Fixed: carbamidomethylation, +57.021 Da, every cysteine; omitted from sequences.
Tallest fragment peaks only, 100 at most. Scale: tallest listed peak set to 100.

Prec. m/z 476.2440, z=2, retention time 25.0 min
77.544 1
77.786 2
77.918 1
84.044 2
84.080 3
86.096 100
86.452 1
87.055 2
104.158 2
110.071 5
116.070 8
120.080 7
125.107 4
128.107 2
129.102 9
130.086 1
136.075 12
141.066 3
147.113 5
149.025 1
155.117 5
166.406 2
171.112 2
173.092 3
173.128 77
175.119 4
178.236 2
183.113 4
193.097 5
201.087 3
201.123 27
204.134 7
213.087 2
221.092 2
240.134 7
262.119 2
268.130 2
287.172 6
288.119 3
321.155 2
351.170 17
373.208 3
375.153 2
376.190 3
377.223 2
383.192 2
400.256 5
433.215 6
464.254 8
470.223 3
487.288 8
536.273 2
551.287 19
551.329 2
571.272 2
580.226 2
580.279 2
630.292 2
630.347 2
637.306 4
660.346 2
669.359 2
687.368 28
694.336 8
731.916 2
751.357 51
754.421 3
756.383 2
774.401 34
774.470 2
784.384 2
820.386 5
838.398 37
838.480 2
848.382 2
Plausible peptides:
- LSGE(+14.02)SLM(+15.99)GK 90%
Monoisotopic mass: 950.4743 Da | Precursor mass error: -0.9 ppm | Intensity explained: 71% | Backbone bonds with an ion: 8 of 8 | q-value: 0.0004 | Organism: Prevotella intermedia
Explained peaks: y1 147.113, y2 204.134, y3 351.170, y4 464.254, y5 551.287, y6 694.336, y7²⁺ 376.190, y8 838.398, b2 201.123, y1-H2O 129.102, y1-NH3 130.086, y3-CH4SO 287.172, y4-CH4SO 400.256, y5-CH4SO 487.288, y6-CH4SO 630.347, y7-CH4SO 687.368, y8-CH4SO 774.401, y8-H2O 820.386, b2-H2O 183.113, b3-H2O 240.134, b4-H2O 383.192, b5-H2O 470.223, a2 173.128, internal GE(+14.02)-CO 173.092, internal GE(+14.02) 201.087, internal SGE(+14.02) 288.119, internal SGE(+14.02)S 375.153, imm. K-NH3 84.080, imm. L/I 86.096

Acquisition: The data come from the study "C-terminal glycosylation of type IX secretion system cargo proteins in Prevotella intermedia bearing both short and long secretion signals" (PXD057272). The sample is from Prevotella intermedia ATCC 25611 = DSM 20706. Conditions of this sample: strain: ATCC 25611; medium: brain-heart infusion and tryptic soy broth with hemin, vitamin K and cysteine; time: 24 h growth. Enzyme: trypsin. The mass spectrometer used for acquisition was Orbitrap Fusion Lumos.